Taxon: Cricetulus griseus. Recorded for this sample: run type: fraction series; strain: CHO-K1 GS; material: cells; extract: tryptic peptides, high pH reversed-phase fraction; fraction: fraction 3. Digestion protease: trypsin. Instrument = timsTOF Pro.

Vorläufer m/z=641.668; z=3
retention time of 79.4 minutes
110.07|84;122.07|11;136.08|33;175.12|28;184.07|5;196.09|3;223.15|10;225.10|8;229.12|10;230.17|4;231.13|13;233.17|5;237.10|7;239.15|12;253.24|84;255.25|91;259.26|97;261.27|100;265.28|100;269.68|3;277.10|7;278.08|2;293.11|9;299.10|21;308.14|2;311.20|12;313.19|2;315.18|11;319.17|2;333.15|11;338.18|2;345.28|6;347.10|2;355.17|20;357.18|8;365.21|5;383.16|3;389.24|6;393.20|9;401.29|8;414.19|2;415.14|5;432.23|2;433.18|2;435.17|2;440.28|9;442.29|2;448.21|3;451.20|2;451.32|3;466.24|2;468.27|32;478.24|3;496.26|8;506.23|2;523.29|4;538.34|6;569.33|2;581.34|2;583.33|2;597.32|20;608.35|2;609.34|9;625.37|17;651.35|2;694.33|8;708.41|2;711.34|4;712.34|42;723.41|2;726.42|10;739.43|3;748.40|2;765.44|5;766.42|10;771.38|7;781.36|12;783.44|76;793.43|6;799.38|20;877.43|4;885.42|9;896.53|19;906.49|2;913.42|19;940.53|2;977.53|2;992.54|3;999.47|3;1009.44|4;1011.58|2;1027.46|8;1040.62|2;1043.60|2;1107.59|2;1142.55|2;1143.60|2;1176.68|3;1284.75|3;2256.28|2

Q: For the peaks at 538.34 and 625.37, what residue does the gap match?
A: With a residue mass of 87.03, serine (S) matches the gap of 87.03.

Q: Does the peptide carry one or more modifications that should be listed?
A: Yes, this peptide carries a TMTpro tag on the N-terminus.

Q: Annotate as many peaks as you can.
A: 175.12 (y1 +R); 401.29 (y3 +LL); 538.34 (y4 +H); 269.68 (y4++); 625.37 (y5 +S); 313.19 (y5++); 726.42 (y6 +T); 783.44 (y7 +G); 896.53 (y8 +L); 468.27 (b1 +(+304.21)-Y); 597.32 (b2 +E); 712.34 (b3 +D); 799.38 (b4 +S); 913.42 (b5 +N); 1027.46 (b6 +N); 608.35 (y5-NH3); 708.41 (y6-H2O); 765.44 (y7-H2O); 766.42 (y7-NH3); 1107.59 (y10-NH3); 694.33 (b3-H2O); 781.36 (b4-H2O); 440.28 (a1); 569.33 (a2); 771.38 (a4); 885.42 (a5); 999.47 (a6); 338.18 (internal-SHL); 110.07 (imm(H)); 136.08 (imm(Y))

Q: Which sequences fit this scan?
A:
* (+304.21)-YEDSNNLGTSHLLR, probability 99%